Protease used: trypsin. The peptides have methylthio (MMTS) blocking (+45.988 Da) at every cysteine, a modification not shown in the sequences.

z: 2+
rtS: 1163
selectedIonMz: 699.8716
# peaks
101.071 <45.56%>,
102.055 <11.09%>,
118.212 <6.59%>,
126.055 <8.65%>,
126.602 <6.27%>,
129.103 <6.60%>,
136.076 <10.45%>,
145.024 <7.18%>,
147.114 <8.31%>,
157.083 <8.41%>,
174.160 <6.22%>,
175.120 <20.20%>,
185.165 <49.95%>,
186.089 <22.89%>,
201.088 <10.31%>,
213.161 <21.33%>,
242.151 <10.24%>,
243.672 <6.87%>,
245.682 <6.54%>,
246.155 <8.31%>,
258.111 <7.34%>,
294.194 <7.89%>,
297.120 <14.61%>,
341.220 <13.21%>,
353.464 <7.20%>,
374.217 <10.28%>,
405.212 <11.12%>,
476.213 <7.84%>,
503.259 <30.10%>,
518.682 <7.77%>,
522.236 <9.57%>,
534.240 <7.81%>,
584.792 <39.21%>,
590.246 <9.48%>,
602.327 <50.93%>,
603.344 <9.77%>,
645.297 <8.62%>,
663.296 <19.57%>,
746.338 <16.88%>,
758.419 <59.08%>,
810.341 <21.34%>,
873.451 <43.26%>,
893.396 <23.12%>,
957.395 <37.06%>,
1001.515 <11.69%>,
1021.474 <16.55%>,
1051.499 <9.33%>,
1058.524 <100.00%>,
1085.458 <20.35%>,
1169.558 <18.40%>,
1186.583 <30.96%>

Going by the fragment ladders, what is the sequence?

Neutral precursor mass: 1397.729 Da, from m/z 699.8716 at charge 2+.

y ladder (C-terminus first), start = water + proton (19.018):
y1 175.120: +156.102 = R
y2 246.155: +71.035 = A
y3 374.217: +128.062 = Q
y4 503.259: +129.042 = E
y5 602.327: +99.068 = V
y(n) 758.419: +156.092 = a gap (could be R, or G + V, in either order)
y(n) 873.451: +115.032 = D
y(n) 1001.515: +128.064 = Q
y(n) 1058.524: +57.009 = G
y(n) 1186.583: +128.059 = Q
Gap between the last y ion and the whole peptide (MH+): 212.15 = a gap (could be L/I + V, in either order)

b series, N-terminal end first, starting from the mass of a proton (1.007):
b2 213.161: +212.154 = a gap (could be L/I + V, in either order)
b3 341.220: +128.059 = Q

Putting the steps together: (212.154 Da)QGQD(156.092 Da)VEQAR. This is not a full sequence.

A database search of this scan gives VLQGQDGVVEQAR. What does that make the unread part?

VL accounts for the 212.154 gap (calc. 212.152).
GV accounts for the 156.092 gap (calc. 156.090).
Its calculated mass is 1397.726 Da, and the precursor gives 1397.729.

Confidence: almost certain
Peaks accounted for:
  101.071 immonium Q
  102.055 immonium E
  175.120 y1+
  185.165 a2+
  186.089 internal QG
  213.161 b2+
  242.151 internal LQ
  246.155 y2+
  258.111 internal EQ
  341.220 b3+
  374.217 y3+
  503.259 y4+
  584.792 y11-H2O++
  602.327 y5+
  758.419 y7+
  873.451 y8+
  1001.515 y9+
  1058.524 y10+
  1169.558 y11-NH3+
  1186.583 y11+